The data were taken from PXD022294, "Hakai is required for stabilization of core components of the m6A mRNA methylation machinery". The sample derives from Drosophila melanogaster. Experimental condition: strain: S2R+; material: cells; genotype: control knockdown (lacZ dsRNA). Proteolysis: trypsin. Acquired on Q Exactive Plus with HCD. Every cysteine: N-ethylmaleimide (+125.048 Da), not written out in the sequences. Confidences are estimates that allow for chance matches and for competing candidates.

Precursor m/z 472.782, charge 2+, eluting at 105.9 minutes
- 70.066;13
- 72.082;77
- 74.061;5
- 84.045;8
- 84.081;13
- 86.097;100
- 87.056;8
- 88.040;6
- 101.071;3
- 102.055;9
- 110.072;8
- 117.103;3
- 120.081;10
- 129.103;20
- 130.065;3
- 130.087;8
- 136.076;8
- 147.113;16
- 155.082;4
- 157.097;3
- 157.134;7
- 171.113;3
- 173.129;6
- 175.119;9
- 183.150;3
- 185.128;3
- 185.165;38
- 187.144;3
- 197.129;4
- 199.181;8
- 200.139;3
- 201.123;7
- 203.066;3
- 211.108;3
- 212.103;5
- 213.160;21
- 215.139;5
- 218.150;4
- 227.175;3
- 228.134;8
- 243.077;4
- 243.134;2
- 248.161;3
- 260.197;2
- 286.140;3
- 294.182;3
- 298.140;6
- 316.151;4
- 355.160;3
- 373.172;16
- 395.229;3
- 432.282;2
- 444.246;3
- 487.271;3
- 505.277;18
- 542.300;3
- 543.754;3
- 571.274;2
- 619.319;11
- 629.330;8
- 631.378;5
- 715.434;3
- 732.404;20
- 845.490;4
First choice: VLINPNFK (0.99)
Modifications: none | Monoisotopic mass: 943.5491 Da | Order taken from the database: P5-N6
Explained peaks: 86.10 (Imm-L/I), 72.08 (Imm-V), 185.17 (a2), 213.16 (b2), 732.40 (y6), 129.10 (y1-H2O), 505.28 (y4), 147.11 (y1), 84.08 (Imm-K-NH3), 70.07 (Imm-P), 619.32 (y5), 120.08 (Imm-F), 130.09 (y1-NH3), 87.06 (Imm-N), 228.13 (internal-IN), 199.18 (internal-LI-CO), 212.10 (internal-NP), 845.49 (y7), 294.18 (y2), 227.18 (internal-LI), 200.14 (internal-IN-CO)